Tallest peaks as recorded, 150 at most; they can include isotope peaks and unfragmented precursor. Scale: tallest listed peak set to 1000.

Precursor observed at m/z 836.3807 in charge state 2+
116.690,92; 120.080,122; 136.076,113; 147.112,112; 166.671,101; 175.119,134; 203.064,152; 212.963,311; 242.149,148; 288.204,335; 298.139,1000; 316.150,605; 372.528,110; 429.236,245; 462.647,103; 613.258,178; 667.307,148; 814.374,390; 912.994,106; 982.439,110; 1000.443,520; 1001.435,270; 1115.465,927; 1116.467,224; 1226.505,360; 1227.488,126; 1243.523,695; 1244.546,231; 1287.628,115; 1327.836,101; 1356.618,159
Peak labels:
y1 +R	175.119
y2 +L	288.204
y5 +TM(+31.99)D	667.307
y6 +F	814.374
y8 +GE	1000.443
y9 +D	1115.465
y10 +Q	1243.523
y11 +L	1356.618
b2 +DS	203.064
b3 +L	316.150
b4 +L	429.236
y8-H2O	982.439
y10-NH3	1226.505
y10-H2O++	613.258
b3-H2O	298.139
int LQ	242.149
F immonium	120.080
y9 isotope	1116.467
Proposed peptide: DSLLQDGEFTM(+31.99)DLR
ID confidence: 0.85
Alternative assignments: nothing close
PTMs: dioxidation on M11
Error: +0.6 ppm
Share of listed intensity explained: 77%
Cleavages seen: 9 of 13
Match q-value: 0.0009
Measured neutral mass: 1670.747 Da
Residues whose order the peaks leave open: D1-S2, G7-E8, T10-D12

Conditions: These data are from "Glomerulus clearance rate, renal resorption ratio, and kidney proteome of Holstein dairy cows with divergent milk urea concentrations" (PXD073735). The sample analysed here came from Bos taurus. Experimental condition: strain: German Holstein; material: kidney cortex and medulla; medium: total mixed ration, 15% crude protein. Digestion: trypsin. The spectra were recorded on Q Exactive HF.